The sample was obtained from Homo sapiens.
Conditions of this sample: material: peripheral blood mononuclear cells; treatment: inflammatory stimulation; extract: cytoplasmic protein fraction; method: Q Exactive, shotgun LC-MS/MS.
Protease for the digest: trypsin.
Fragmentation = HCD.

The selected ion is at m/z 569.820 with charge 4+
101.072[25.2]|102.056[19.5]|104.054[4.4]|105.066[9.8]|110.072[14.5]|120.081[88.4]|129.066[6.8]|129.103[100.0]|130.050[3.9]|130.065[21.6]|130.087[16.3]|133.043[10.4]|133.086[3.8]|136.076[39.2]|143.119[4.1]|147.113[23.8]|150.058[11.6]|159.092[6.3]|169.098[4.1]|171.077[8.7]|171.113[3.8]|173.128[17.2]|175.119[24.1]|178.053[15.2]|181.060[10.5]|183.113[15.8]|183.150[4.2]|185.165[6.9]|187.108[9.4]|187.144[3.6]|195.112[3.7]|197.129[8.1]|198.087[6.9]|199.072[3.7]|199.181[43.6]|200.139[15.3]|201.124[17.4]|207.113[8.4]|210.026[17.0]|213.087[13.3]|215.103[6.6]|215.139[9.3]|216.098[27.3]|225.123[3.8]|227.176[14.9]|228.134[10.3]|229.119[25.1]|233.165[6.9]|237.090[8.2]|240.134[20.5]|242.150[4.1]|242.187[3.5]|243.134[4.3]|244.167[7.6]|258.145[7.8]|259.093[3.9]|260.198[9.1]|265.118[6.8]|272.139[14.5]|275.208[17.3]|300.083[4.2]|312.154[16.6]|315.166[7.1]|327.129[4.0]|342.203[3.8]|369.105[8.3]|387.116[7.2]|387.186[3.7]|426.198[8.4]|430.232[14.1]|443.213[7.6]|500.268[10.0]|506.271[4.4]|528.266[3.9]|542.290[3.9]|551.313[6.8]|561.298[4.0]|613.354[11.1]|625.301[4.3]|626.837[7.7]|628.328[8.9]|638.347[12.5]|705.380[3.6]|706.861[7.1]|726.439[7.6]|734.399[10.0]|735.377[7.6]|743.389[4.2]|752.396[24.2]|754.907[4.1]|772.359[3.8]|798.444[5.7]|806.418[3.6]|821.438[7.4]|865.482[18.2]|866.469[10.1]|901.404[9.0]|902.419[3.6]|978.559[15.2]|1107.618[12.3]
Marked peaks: 101.072 -> Imm-Q, 102.056 -> Imm-E, 120.081 -> Imm-F, 129.103 -> y1-H2O, 130.087 -> y1-NH3, 147.113 -> y1, 199.181 -> a2, 227.176 -> b2, 275.208 -> y2, 315.166 -> internal SQV, 342.203 -> internal VEL, 387.186 -> internal KEE, 500.268 -> internal IKEE, 551.313 -> y4, 613.354 -> b5, 638.347 -> y5, 726.439 -> b6, 735.377 -> y6-NH3, 752.396 -> y6, 865.482 -> y7, 978.559 -> y8, 1107.618 -> y9
Proposed peptide: LIKEELQSQVELLNSFEKK picked at isotope +1
ID confidence: 90%
Modifications: none; Formula: C102H171N25O33; Bonds covered: 11 of 18; Stretches of unproven order: K3-E5, Q7-V10, F16-E17